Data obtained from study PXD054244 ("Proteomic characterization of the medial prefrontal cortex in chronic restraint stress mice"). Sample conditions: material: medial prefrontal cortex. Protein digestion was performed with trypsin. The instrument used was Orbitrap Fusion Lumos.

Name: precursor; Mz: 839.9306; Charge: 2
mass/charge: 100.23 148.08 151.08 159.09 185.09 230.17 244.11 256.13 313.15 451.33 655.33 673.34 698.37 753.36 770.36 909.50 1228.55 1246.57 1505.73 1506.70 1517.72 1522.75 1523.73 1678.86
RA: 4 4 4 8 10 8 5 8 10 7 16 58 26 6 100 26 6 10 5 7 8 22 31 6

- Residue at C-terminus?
  Lysine [K].

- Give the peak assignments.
  451.33 (y1 +K[+304.2071]); 909.50 (y6); 185.09 (b2 +[+42.0106]-AA); 256.13 (b3 +A); 313.15 (b4 +G); 655.33 (b6 +WR); 770.36 (b7 +D); 1228.55 (b12); 1678.86 (prec); 244.11 (internal-GW); 159.09 (W immonium)

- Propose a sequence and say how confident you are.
  [+42.0106]-AAAGWRDGSGQEK[+304.2071] 99%

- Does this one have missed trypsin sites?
  Missed cleavages: 1; C-terminal to R6.